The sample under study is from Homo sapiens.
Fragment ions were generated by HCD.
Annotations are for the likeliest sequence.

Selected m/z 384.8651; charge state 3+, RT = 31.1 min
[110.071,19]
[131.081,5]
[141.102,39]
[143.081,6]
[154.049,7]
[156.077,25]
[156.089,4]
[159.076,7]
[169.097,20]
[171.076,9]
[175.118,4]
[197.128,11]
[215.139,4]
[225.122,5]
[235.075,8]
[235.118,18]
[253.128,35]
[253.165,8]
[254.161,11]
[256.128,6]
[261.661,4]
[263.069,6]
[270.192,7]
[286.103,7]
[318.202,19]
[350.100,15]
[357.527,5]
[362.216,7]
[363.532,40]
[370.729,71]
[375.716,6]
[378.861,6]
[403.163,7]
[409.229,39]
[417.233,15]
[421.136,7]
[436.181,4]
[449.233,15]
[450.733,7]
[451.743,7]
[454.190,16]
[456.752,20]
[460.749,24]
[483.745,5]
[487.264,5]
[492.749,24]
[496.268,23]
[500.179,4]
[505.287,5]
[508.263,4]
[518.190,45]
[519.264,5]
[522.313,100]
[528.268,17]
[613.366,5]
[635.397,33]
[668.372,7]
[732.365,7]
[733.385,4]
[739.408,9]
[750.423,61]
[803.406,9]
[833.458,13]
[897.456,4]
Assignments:
ion	m/z
Imm-H	110.071
int AS-CO	131.081
a2+	141.102
y1+	156.077
int AS	159.076
b2+	169.097
int SM(ox)	235.075
y2-H2O+	235.118
y2+	253.128
int RP	254.161
b3+	256.128
y4++	261.661
int M(ox)D	263.069
int LR	270.192
y5++	318.202
int SM(ox)D	350.100
prec-CH4SO+++	363.532
y6++	375.716
prec-H2O+++	378.861
b4+	403.163
y3+	409.229
y7-CH4SO++	417.233
int ASM(ox)D	421.136
y7++	449.233
b8++	450.733
b5-CH4SO+	454.190
y8-CH4SO++	460.749
y8-H2O++	483.745
y8++	492.749
y9-CH4SO++	496.268
b5-H2O+	500.179
y4-NH3+	505.287
b5+	518.190
y9-H2O++	519.264
y4+	522.313
y9++	528.268
y5+	635.397
y6+	750.423
y7-CH4SO+	833.458
y7+	897.456
ID: PASM(ox)DLLRPH 99%
Elemental formula: C49H81N15O15S; Precursor mass error: -2.0 ppm; Species: Homo sapiens; Precursor neutral mass: 1151.573 Da; Order not fixed by the main ion series: none